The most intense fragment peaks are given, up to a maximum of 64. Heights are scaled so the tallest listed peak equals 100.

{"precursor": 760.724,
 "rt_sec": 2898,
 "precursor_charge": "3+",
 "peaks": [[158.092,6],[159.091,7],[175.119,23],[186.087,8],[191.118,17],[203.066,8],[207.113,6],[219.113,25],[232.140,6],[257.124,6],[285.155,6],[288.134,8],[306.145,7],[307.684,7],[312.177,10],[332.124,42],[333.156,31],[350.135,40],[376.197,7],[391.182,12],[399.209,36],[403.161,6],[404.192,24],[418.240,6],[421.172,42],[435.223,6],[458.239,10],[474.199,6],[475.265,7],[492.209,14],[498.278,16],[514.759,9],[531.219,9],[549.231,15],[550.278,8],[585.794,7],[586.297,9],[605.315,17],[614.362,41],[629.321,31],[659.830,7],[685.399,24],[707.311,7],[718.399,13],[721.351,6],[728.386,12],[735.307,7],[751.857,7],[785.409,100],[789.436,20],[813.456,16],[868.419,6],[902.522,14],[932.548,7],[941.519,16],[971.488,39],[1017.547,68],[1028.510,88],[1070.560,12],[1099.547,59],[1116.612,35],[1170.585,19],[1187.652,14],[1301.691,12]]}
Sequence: YGK[hydroxyisobutyryl]ASQFVSGVEGAQAPVSVGR
Estimated probability: 90%
Theoretical neutral mass: 2279.1546 Da
Explained intensity: 16%
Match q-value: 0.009
Precursor neutral mass: 2279.150 Da
Order not fixed by the main ion series: Y1-K3, A4-Q6, V8-V11, G13-A14, P17-V18, S19-V20
Fragment annotation: 158.092 = y(1)-NH3, 175.119 = y(1), 232.140 = y(2), 307.684 = y(6) 2+, 418.240 = y(4), 435.223 = b(3), 605.315 = y(13)-NH3 2+, 614.362 = y(6), 685.399 = y(7), 721.351 = b(6), 813.456 = y(8), 868.419 = b(7), 941.519 = y(10), 1070.560 = y(11)

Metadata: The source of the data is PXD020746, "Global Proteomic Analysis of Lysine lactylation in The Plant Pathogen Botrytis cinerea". Conditions of this sample: organism: Botrytis cinerea; strain: B05.10; material: mycelium; genotype: wild type; medium: YEPD; extract: anti-lactyllysine enriched tryptic peptides. The digestion used trypsin. For these measurements the instrument was Q Exactive HF and fragmentation was done by HCD.